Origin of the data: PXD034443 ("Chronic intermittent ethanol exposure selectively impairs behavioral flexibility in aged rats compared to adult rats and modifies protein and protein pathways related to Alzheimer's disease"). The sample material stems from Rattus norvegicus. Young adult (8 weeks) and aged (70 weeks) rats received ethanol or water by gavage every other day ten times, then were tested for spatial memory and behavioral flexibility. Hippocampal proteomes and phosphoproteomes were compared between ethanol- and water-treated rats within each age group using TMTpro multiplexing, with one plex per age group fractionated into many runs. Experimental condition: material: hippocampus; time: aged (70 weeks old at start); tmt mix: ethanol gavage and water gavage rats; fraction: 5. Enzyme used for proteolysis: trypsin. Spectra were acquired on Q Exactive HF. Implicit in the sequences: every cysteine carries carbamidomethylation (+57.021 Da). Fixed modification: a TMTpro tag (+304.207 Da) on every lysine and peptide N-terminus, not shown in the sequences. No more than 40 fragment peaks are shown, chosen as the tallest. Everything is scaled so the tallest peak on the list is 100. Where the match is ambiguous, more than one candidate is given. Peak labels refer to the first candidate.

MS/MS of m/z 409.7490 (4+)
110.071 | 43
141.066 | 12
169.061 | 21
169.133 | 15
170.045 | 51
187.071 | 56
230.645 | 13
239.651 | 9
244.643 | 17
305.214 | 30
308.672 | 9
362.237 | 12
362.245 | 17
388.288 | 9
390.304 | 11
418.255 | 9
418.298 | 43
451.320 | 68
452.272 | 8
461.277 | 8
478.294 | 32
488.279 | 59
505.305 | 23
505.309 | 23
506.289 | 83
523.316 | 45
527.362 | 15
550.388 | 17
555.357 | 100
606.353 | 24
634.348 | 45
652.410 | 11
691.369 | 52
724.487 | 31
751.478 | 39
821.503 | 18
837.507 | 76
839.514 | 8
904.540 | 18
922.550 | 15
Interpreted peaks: y1 = 451.32; y2 = 550.39; b1 = 418.30; b2 = 555.36; b3 = 652.41; b4 = 751.48; y5-CH4SO = 821.50; b6-H2O^2 = 461.28; a1 = 390.30; a2 = 527.36; immonium H = 110.07; whole tag = 305.21
Putative IDs:
- IHPVSTM(ox)VK [confident]
Mods: oxidation on M7 | Elemental formula: C61[13C]14H128N14[15N]4O19S | Backbone bonds with an ion: 6 of 8 | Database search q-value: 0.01 | Taxon: Rattus norvegicus